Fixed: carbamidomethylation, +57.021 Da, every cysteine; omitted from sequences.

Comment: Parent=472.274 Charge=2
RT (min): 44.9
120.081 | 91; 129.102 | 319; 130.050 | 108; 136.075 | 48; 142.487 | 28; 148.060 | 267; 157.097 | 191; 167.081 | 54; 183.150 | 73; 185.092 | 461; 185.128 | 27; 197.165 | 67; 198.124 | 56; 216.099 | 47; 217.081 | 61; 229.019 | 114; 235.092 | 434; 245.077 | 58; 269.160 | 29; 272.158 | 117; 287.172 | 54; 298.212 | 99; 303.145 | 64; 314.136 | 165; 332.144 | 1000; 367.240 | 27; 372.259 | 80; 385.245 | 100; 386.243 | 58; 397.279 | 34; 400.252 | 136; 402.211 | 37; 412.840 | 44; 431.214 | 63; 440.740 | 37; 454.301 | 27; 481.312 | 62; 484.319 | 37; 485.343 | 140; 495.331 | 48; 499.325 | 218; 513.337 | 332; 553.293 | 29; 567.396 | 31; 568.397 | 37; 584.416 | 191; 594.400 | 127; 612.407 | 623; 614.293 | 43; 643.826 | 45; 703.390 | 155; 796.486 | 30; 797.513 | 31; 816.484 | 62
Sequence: KSAILVPSE
Confidence: confident
Chemical formula: C42H74N10O14
Calculated monoisotopic mass: 942.5386 Da
Share of listed intensity explained: 73%
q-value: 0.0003
Protein: Microtubule-associated protein 2 (MAP2, P11137)
Position in protein: 1633-1641
Taxon: Homo sapiens
Observed mass: 942.533 Da
Matched peaks: 130.05 (y1-H2O) | 148.06 (y1) | 157.10 (internal PS-CO) | 167.08 (internal PS-H2O) | 185.09 (internal PS) | 185.13 (internal AI) | 198.12 (b2-H2O) | 217.08 (y2-H2O) | 235.09 (y2) | 269.16 (b3-H2O) | 272.16 (internal SAI) | 287.17 (b3) | 298.21 (internal AIL) | 314.14 (y3-H2O) | 332.14 (y3) | 372.26 (a4) | 385.25 (internal SAIL) | 397.28 (internal AILV) | 400.25 (b4) | 431.21 (y4) | 485.34 (a5) | 495.33 (b5-H2O) | 513.34 (b5) | 584.42 (a6) | 594.40 (b6-H2O) | 612.41 (b6) | 796.49 (b8)

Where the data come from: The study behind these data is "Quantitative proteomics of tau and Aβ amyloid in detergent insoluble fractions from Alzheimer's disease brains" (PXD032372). Source species: Homo sapiens. Conditions of this sample: material: frontal cortex; clinical group: Alzheimer's disease. For digestion, Lys-N was used. The spectra come from Orbitrap Eclipse, and fragmentation was by HCD.